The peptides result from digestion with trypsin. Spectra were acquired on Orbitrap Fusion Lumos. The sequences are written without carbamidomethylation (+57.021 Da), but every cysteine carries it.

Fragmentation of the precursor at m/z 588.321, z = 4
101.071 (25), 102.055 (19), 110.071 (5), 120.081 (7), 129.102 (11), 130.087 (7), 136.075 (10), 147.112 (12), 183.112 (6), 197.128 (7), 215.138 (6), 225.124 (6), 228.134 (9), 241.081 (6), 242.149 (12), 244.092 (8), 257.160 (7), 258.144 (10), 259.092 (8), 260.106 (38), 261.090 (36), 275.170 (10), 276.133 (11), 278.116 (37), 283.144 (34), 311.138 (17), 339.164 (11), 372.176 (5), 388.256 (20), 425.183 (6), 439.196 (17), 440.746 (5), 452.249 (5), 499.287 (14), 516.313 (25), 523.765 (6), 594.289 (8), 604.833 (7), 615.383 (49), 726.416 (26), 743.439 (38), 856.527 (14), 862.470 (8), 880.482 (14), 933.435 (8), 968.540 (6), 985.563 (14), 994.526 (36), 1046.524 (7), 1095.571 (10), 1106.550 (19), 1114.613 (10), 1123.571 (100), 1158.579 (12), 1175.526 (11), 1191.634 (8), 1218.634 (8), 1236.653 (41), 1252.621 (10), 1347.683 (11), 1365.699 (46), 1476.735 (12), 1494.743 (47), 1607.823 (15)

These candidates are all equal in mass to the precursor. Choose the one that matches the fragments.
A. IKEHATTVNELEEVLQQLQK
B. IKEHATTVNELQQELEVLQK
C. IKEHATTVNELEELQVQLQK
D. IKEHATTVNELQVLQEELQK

The answer is C. b and y ions matched to peaks: 14 for A, 9 for B, 17 for C and 9 for D.

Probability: 0.99
Peak assignments: 1123.571 b10, 615.383 y5, 1494.743 b13, 1365.699 b12, 1236.653 b11, 743.439 y6, 994.526 b9, 726.416 y6-NH3, 516.313 y4, 101.071 Imm-Q, 388.256 y3, 1106.550 b10-NH3, 102.055 Imm-E, 1607.823 b14, 856.527 y7, 985.563 y8, 499.287 y4-NH3, 880.482 b8, 147.112 y1, 242.149 internal-LQ, 1476.735 b13-H2O, 129.102 y1-H2O, 1347.683 b12-H2O, 258.144 y2-NH3, 275.170 y2, 1114.613 y9, 1095.571 a10, 228.134 internal-QV, 259.092 internal-EE, 244.092 internal-NE, 1218.634 b11-H2O, 862.470 b8-H2O, 257.160 y2-H2O, 130.087 y1-NH3, 1046.524 y18-NH3^2, 241.081 internal-EE-H2O, 968.540 y8-NH3, 372.176 internal-ELE, 440.746 b8^2, 110.071 Imm-H